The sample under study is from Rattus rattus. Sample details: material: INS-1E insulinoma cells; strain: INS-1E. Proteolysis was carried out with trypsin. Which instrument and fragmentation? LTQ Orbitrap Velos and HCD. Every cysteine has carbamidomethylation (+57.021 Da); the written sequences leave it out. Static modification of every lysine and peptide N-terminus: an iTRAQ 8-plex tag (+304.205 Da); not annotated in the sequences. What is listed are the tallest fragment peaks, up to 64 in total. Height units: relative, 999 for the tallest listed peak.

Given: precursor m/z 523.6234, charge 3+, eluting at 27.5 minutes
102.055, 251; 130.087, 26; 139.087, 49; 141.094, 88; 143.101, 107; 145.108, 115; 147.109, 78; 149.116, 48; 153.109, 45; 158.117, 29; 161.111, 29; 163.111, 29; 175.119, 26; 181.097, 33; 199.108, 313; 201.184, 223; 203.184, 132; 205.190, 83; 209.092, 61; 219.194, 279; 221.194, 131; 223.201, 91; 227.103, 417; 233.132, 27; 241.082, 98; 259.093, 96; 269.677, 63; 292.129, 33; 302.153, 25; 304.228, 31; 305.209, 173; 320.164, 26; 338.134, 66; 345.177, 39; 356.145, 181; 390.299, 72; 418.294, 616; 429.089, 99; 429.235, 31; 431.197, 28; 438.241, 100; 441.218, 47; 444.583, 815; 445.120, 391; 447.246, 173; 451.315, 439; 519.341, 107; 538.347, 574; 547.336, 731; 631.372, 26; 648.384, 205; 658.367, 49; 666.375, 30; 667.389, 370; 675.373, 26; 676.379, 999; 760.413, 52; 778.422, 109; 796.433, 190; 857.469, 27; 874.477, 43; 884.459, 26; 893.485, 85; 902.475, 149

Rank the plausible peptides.
LEEPEESK, probability 99%

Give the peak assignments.
676.379 → b3
547.336 → b2
418.294 → b1
538.347 → y2
451.315 → y1
227.103 → int(EP)
667.389 → y3
199.108 → int(EP-CO)
102.055 → immonium E
648.384 → a3
796.433 → y4
356.145 → int(EEP)
447.246 → y5²⁺
305.209 → intact tag
902.475 → b5
778.422 → y4-H2O
519.341 → a2
438.241 → y5-H2O²⁺
241.082 → int(EE-H2O)
259.093 → int(EE)
893.485 → y5
390.299 → a1
338.134 → int(EEP-H2O)
269.677 → y2²⁺
209.092 → int(EP-H2O)
658.367 → b3-H2O
874.477 → a5
884.459 → b5-H2O

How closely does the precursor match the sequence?
theoretical_mz=523.6258; error=-4.5 ppm.

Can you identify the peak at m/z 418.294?
You are looking at b1 at m/z 418.294, which corresponds to the first residue (L), charge 1+.

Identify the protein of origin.
Eukaryotic translation initiation factor 3 subunit J (Eif3j, A0JPM9, Rattus norvegicus), residues 100 to 107.

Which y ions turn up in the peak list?
y1, y2, y3, y4 and y5.